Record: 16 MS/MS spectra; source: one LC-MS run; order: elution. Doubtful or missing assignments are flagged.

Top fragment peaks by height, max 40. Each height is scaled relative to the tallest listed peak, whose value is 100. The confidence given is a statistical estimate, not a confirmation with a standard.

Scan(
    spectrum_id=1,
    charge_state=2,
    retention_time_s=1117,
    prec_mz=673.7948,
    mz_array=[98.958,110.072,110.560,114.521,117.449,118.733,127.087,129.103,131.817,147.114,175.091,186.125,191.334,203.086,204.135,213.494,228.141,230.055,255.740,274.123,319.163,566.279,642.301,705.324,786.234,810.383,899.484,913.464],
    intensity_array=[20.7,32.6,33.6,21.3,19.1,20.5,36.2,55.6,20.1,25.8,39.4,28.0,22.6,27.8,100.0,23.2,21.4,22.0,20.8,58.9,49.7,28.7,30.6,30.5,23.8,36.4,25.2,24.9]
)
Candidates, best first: {"AMAAQHGM[+15.9949]VDDGK": "90%"}
Peaks accounted for: {"110.072": "imm. H", "129.103": "y1-H2O", "147.114": "y1", "175.091": "a2", "186.125": "y2-H2O", "203.086": "b2", "204.135": "y2", "274.123": "b3", "319.163": "y3", "810.383": "y8-CH4SO"}

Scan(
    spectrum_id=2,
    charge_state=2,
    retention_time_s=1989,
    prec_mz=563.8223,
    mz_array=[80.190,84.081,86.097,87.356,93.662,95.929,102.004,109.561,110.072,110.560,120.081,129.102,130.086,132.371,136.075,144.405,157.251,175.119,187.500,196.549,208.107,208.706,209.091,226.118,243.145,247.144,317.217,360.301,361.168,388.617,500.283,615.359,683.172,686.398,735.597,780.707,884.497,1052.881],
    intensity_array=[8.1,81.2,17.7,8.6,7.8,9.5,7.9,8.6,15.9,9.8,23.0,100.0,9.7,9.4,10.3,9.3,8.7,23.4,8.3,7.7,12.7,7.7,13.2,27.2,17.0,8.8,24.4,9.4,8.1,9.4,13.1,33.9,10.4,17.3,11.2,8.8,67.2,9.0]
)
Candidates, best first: {"KNPTAPFVPR": "90%"}
Peaks accounted for: {"84.081": "imm. K-NH3", "120.081": "imm. F", "175.119": "y1", "226.118": "b2-NH3", "243.145": "b2", "615.359": "y5", "686.398": "y6", "884.497": "y8"}

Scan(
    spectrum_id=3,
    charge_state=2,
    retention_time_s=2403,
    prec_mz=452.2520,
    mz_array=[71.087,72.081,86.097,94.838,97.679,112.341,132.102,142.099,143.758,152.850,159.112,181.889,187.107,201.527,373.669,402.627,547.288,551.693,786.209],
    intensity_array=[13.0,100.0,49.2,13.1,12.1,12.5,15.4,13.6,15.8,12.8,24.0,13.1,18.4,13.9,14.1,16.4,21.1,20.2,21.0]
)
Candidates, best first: {"VSGIPTMAK": "90%"}
Peaks accounted for: {"72.081": "imm. V", "86.097": "imm. L/I", "159.112": "a2", "187.107": "b2", "547.288": "y5"}

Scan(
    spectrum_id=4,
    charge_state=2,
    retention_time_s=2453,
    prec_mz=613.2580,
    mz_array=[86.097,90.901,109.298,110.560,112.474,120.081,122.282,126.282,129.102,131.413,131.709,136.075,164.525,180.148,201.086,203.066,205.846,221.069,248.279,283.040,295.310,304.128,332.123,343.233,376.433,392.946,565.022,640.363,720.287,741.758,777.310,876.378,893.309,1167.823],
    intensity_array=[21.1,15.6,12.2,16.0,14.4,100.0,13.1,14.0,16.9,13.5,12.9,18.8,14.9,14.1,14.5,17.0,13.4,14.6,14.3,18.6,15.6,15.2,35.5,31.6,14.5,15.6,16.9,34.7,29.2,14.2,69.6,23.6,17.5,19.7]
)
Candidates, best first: {"DSFVGPC[+57.0215]GAC[+57.0215]R": "90%"}
Peaks accounted for: {"120.081": "imm. F", "203.066": "b2", "332.123": "b3-H2O", "720.287": "y6", "777.310": "y7", "876.378": "y8"}

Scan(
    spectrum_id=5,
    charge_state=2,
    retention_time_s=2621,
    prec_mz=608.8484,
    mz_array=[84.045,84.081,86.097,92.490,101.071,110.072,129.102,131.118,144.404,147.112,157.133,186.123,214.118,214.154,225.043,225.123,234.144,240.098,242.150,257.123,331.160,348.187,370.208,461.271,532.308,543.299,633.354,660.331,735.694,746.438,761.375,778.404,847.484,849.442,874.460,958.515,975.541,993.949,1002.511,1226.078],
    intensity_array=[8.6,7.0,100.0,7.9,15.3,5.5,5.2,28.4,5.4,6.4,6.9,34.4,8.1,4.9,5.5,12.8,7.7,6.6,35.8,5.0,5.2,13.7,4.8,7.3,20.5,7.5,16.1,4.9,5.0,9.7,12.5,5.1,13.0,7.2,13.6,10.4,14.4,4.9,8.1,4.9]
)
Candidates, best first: {"LQQTLTALNSK": "99%"}
Peaks accounted for: {"84.045": "imm. Q-NH3", "84.081": "imm. K-NH3", "86.097": "imm. L/I", "101.071": "imm. Q", "129.102": "y1-H2O", "147.112": "y1", "214.154": "a2", "225.123": "b2-NH3", "234.144": "y2", "242.150": "b2", "257.123": "internal QQ", "331.160": "y3-NH3", "348.187": "y3", "370.208": "b3", "461.271": "y4", "532.308": "y5", "543.299": "y10-H2O++", "633.354": "y6", "746.438": "y7", "847.484": "y8", "958.515": "y9-NH3", "975.541": "y9"}

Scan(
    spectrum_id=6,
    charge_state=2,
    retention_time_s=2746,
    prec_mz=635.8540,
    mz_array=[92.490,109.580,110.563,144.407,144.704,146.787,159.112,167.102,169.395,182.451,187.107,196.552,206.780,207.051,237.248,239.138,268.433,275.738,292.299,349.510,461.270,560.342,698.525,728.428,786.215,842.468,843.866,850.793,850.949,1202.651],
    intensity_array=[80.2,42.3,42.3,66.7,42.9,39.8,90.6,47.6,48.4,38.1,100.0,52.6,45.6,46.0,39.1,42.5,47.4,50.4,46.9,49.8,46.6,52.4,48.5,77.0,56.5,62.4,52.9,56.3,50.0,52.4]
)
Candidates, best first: {"SVLENPAVVQSK": "90%"}
Peaks accounted for: {"159.112": "a2", "187.107": "b2", "461.270": "y4", "560.342": "y5", "728.428": "y7", "842.468": "y8"}

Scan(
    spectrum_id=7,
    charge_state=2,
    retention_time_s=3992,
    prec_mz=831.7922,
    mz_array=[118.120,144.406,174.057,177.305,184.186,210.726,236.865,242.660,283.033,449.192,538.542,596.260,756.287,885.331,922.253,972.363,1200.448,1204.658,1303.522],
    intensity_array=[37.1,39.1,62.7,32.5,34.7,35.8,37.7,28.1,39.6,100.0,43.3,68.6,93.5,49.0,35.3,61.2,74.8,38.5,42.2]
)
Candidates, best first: {"[+42.0106]-MEC[+57.0215]GGNSEC[+57.0215]FGC[+57.0215]GR": "99%"}
Peaks accounted for: {"174.057": "b1", "449.192": "y4", "596.260": "y5", "756.287": "y6", "885.331": "y7", "972.363": "y8", "1200.448": "y11"}

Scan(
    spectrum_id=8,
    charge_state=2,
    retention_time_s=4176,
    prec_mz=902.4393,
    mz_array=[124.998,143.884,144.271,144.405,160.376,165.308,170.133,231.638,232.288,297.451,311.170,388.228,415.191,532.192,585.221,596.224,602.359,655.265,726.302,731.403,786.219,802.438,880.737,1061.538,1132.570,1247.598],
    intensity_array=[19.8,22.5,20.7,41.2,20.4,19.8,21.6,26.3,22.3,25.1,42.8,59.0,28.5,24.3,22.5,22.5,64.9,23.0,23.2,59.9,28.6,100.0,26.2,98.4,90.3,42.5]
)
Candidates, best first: {"VTQNNDAC[+57.0215]VAETLAAAR": "90%"}
Peaks accounted for: {"311.170": "b3-H2O", "388.228": "y4", "602.359": "y6", "655.265": "b6-NH3", "726.302": "b7-NH3", "731.403": "y7", "802.438": "y8", "1061.538": "y10", "1132.570": "y11", "1247.598": "y12"}

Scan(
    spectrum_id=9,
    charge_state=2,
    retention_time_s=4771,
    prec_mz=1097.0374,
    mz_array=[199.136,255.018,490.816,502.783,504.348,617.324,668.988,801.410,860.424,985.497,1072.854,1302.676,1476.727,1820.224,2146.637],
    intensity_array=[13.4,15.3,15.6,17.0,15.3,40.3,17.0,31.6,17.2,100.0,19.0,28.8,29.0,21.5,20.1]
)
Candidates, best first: {"SPSSTSGLSSGFLPSPSPSQSAK": "60%"}
Peaks accounted for: {"617.324": "y6", "801.410": "y8", "985.497": "y10", "1302.676": "y13", "1476.727": "y15"}

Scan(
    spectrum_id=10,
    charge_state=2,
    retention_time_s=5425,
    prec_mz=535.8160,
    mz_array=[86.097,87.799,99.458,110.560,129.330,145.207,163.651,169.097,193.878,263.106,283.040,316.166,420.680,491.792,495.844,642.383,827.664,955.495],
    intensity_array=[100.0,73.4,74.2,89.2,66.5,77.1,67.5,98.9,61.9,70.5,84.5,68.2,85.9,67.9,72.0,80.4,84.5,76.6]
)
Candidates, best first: {"FPALPPLSTK": "60%"}
Peaks accounted for: {"86.097": "imm. L/I", "316.166": "b3", "642.383": "y6"}

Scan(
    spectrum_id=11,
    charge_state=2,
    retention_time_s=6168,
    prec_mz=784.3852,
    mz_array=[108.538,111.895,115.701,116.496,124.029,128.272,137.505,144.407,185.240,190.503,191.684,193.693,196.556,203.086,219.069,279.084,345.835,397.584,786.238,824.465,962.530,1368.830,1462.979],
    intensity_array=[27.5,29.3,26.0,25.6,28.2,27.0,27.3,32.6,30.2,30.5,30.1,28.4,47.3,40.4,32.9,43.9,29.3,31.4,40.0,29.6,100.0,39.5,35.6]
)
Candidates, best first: {"MM[+15.9949]NVNPTLVFETR": "35%", "M[+15.9949]MNVNPTLVFETR": "20%"}
Peaks accounted for (top candidate): {"279.084": "b2", "962.530": "y8"}

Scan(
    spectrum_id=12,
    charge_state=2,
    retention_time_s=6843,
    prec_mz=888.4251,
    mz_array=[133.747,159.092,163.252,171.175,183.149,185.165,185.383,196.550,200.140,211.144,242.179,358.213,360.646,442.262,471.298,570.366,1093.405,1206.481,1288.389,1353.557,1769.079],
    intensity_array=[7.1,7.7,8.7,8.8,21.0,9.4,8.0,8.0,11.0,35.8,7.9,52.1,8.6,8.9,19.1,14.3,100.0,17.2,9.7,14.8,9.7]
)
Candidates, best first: {"VIPLFLPQC[+57.0215]EEC[+57.0215]DR": "60%"}
Peaks accounted for: {"183.149": "internal IP-CO", "185.165": "a2", "211.144": "internal IP", "358.213": "internal PLF", "471.298": "internal IPLF", "570.366": "b5", "1093.405": "y8", "1206.481": "y9", "1353.557": "y10"}

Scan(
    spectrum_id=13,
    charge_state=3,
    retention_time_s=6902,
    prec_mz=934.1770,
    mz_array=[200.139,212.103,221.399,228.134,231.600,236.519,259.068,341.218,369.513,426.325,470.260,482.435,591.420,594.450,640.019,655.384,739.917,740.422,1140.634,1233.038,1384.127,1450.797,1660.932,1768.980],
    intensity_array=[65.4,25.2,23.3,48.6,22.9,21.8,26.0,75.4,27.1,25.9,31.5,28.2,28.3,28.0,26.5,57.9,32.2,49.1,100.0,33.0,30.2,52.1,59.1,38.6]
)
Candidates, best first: {"NLLEIGGTENVPLPNVPSTSLPSRPAK": "90%"}
Peaks accounted for: {"200.139": "a2", "212.103": "internal PN", "228.134": "b2", "341.218": "b3", "470.260": "b4", "655.384": "y6", "1140.634": "y11", "1450.797": "y14", "1660.932": "y16"}

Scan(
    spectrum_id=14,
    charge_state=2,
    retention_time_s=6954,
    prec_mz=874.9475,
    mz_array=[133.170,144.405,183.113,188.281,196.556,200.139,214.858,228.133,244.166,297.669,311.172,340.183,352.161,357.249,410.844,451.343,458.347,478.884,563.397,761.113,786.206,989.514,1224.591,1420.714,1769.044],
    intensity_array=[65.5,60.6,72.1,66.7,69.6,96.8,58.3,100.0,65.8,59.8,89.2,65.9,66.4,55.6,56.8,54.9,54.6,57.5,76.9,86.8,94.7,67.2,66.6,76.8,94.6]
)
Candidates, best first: {"QVTPVSAASMSAFDPLK": "90%"}
Peaks accounted for: {"200.139": "a2", "228.133": "b2", "311.172": "b3-H2O", "357.249": "y3", "1224.591": "y12", "1420.714": "y14"}

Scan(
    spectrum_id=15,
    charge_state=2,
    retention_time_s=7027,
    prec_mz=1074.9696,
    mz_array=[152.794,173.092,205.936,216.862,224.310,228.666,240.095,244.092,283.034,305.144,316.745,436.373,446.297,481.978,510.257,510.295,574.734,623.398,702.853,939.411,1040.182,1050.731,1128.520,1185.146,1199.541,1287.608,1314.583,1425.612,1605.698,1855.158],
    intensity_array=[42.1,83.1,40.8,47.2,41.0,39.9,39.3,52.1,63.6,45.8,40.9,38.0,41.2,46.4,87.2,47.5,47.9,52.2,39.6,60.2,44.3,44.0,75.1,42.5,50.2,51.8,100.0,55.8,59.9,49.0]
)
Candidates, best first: {"TADQQYQDAFNDELESFK": "90%"}
Peaks accounted for: {"173.092": "b2", "510.257": "y4", "1128.520": "y9", "1199.541": "y10", "1314.583": "y11", "1425.612": "y12-NH3", "1605.698": "y13"}

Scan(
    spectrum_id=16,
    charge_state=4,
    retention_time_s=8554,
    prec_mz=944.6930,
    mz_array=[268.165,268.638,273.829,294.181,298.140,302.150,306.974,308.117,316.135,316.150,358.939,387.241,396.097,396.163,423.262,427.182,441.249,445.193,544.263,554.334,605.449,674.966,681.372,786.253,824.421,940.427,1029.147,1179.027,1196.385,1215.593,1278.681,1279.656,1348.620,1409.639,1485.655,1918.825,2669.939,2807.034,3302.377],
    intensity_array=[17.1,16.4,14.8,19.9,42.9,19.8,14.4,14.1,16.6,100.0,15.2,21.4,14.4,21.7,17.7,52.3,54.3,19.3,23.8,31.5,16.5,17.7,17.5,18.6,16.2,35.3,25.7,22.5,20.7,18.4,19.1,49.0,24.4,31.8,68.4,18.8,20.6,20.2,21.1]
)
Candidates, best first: {"DISEVFPGIPDHLDAAVEC[+57.0215]PKPEC[+57.0215]DEDSVIFFK": "90%"}
Peaks accounted for: {"268.165": "internal PGI", "294.181": "y2", "298.140": "b3-H2O", "302.150": "internal FPG", "316.150": "b3", "427.182": "b4-H2O", "441.249": "y3", "445.193": "b4", "544.263": "b5", "554.334": "y4", "940.427": "prec-NH3++++", "1029.147": "y27+++", "1409.639": "y24++", "1485.655": "y12"}

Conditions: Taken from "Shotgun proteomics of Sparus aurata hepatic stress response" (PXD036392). This one is from Sparus aurata. Experimental condition: material: liver; trial: hypoxia; time: 48 h. The peptides result from digestion with trypsin. MS used: Q Exactive.